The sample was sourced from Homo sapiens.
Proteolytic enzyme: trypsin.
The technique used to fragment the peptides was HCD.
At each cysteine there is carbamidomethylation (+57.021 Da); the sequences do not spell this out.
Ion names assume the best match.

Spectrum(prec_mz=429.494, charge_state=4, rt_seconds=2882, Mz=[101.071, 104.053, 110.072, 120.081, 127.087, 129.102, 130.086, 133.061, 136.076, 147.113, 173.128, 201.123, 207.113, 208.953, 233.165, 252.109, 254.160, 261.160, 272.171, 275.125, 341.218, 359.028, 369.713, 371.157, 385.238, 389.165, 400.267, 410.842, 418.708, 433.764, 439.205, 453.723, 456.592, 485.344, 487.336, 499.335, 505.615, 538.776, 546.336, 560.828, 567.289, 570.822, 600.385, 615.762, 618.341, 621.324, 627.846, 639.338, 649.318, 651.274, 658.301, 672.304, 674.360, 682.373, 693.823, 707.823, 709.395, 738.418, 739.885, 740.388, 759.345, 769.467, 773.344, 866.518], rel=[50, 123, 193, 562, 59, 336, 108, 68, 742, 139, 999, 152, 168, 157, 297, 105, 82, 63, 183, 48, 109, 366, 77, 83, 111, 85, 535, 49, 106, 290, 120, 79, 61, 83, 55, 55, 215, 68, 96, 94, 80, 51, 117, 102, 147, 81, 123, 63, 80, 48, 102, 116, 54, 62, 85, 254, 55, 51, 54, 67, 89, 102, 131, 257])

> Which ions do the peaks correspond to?
  147.113 y1 +K
  487.336 y4 +IAR
  769.467 y7 +PGQ
  385.238 y7²⁺
  866.518 y8 +P
  433.764 y8²⁺
  570.822 y10²⁺ +HH
  627.846 y11²⁺ +N
  456.592 y12³⁺ +I
  505.615 y13³⁺ +F
  201.123 b2 +SL
  129.102 y1-H2O
  130.086 y1-NH3
  173.128 a2
  389.165 int. NHH
  101.071 immonium Q
  110.072 immonium H
  120.081 immonium F

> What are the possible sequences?
- SLFINHHPPGQIARK | 99%

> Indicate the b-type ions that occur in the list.
b2.